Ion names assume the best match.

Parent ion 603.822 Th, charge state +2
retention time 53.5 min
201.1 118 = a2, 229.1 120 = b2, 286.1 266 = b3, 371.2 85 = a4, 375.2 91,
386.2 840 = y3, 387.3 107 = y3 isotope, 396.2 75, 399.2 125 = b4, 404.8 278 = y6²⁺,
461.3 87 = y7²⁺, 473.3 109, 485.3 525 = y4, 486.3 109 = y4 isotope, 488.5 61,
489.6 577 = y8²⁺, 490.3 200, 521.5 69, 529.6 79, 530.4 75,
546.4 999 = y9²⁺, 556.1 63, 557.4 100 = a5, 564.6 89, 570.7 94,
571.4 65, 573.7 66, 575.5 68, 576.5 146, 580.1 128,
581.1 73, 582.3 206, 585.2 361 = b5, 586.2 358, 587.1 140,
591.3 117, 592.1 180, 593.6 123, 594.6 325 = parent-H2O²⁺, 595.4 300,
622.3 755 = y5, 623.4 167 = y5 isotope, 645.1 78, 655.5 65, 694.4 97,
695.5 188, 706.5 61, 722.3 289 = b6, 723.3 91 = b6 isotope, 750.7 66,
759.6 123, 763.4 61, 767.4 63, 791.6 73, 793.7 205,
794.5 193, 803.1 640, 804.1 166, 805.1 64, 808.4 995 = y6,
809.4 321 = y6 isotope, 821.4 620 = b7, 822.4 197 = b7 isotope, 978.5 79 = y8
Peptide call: DLGIWHVPNR, probability 0.99
Chemical formula: C55H83N17O14 | Intensity explained: 63% | Bond coverage: 7 of 9 | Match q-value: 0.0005 | Observed mass: 1205.629 Da

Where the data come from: Cleavage enzyme: trypsin. For these measurements the instrument was LTQ Orbitrap Velos and fragmentation was done by CID. The fragment scans are low resolution (about ±0.5 m/z).